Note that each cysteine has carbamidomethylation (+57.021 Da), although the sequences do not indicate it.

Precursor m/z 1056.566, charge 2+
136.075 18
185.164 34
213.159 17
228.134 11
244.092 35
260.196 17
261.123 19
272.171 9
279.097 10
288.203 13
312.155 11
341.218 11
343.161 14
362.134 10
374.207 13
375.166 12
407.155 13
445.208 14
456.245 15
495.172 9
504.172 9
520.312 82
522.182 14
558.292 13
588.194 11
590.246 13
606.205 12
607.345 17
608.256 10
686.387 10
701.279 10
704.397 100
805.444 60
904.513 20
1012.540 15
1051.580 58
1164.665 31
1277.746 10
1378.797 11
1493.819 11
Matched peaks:
* 260.196 = y2
* 520.312 = y4
* 607.345 = y5
* 704.397 = y6
* 805.444 = y7
* 904.513 = y8
* 1051.580 = y9
* 1164.665 = y10
* 1277.746 = y11
* 1378.797 = y12
* 1493.819 = y13
* 213.159 = b2
* 341.218 = b3
* 456.245 = b4
* 686.387 = y6-H2O
* 185.164 = a2
* 228.134 = int. VQ
* 244.092 = int. QD
* 261.123 = int. PY
* 279.097 = int. DY
* 343.161 = int. VQD
* 374.207 = int. PYL
* 407.155 = int. QDY
* 445.208 = int. PSPY
* 495.172 = int. DYDT
* 522.182 = int. QDYD
* 558.292 = int. PSPYL
* 136.075 = immonium Y
Leading candidate: LVQDYDTLIFVTPSPYLK (99%)
Modifications: none; Elemental formula: C101H154N20O29; Calculated mass: 2111.1191 Da; Matched intensity: 84%; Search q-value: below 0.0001; Observed mass: 2111.117 Da; Stretches of unproven order: L1-V2, P15-Y16, L17-K18

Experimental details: The sample under study is from Prevotella intermedia ATCC 25611 = DSM 20706. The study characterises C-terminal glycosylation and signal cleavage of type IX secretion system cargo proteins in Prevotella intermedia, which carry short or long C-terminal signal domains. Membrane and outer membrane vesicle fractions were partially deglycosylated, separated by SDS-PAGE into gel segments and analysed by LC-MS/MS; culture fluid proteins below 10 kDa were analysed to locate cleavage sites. Experimental condition: strain: ATCC 25611; medium: brain-heart infusion and tryptic soy broth with hemin, vitamin K and cysteine; time: 24 h growth. enzyme=trypsin. Instrument for these spectra: Orbitrap Fusion Lumos.